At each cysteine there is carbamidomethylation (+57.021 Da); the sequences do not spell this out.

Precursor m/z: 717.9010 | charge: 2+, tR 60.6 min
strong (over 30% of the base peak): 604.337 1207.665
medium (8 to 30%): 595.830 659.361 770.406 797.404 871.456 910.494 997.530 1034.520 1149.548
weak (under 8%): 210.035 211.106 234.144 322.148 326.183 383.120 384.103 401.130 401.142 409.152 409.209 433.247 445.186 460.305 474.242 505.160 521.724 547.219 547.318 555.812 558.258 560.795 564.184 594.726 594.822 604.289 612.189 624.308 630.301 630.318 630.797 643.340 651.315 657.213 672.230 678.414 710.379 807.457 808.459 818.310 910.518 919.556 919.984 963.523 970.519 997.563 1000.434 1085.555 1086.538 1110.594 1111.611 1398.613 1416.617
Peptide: VQPLSLSYGTITR [high]
Modifications: none; Elemental formula: C64H107N17O20; Theoretical neutral mass: 1433.7878 Da; Mass error: -0.3 ppm; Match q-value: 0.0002; Neutral mass: 1433.787 Da
Fragment ions:
1207.665  y11
604.337  y11^2+
997.530  y9
797.404  y7
871.456  b8-NH3
910.494  y8
595.830  y11-NH3^2+
659.361  y12-H2O^2+
547.318  y5
710.379  y6
555.812  y10^2+
211.106  b2-NH3

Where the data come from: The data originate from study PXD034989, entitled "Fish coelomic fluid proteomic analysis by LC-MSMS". The peptides result from digestion with trypsin. Mass spectrometer: timsTOF Pro.